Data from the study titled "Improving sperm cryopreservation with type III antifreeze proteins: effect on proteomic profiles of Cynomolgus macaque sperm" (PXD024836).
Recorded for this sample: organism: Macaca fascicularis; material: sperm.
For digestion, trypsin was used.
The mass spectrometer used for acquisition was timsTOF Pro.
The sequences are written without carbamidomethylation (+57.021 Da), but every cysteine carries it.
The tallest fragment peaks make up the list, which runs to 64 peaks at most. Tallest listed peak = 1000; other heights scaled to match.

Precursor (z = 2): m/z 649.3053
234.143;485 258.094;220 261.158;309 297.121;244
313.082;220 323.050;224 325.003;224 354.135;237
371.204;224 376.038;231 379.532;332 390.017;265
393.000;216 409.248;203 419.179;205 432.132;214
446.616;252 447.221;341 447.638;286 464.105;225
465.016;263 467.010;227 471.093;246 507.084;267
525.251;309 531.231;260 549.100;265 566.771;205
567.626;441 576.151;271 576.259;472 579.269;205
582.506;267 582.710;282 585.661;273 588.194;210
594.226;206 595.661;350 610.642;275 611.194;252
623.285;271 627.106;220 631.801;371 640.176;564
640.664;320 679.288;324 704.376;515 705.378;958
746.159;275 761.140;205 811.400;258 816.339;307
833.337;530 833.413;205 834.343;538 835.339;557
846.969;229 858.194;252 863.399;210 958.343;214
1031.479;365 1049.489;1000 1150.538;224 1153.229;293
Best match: FTSEEPVHHSK [99%]
Chemical formula: C57H84N16O19; Precursor error: -10.6 ppm; Explained intensity: 21%; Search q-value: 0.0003
Explained peaks: 1049.489 is y_9 | 704.376 is y_6 | 234.143 is y_2 | 576.259 is b_10++ | 1031.479 is y_9-H2O | 525.251 is y_9++ | 371.204 is y_3 | 1150.538 is y_10 | 594.226 is b_5 | 566.771 is y_10-H2O++ | 833.413 is y_7